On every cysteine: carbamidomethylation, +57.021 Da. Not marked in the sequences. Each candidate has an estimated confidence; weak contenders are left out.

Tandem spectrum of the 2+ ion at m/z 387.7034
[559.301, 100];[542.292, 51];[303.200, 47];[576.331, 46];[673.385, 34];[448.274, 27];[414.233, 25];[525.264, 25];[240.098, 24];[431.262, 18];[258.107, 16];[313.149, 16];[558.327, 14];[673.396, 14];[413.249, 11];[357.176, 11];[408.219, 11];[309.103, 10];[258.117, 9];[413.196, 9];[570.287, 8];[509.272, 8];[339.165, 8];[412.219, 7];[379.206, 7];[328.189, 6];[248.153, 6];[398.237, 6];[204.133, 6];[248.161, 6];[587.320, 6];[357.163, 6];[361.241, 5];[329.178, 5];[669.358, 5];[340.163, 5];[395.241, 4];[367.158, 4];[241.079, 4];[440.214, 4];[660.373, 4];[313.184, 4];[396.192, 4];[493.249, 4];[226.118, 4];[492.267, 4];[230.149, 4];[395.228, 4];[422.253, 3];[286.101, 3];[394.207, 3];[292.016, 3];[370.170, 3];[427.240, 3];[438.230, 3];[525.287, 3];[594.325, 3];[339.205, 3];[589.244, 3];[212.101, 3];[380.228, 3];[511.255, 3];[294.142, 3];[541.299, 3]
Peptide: DVEQVGK
Probability: 95%
Mods: none; Formula: C32H55N9O13; Monoisotopic mass: 773.3919 Da; Share of listed intensity explained: 25%; Bond coverage: 3 of 6; Organism: Caulobacter vibrioides; Measured neutral mass: 773.392 Da
Peak identities:
y(2)	204.13
y(3)	303.20
int. VEQ-H2O	339.17
int. VEQ	357.18
y(4)-H2O	413.25
y(4)-NH3	414.23
y(4)	431.26
y(5)-H2O	542.29

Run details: The specimen is from Caulobacter vibrioides NA1000. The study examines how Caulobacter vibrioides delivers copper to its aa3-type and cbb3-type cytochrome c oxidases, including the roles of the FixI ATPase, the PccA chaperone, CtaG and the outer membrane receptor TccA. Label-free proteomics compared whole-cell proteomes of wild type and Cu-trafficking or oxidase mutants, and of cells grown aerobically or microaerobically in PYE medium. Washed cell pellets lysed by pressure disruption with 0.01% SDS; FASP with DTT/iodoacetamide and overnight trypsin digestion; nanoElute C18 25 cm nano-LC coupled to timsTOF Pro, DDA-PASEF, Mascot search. The sample: strain: NA1000; material: whole cells. Proteins were subjected to digestion with trypsin. For these measurements the instrument was timsTOF Pro.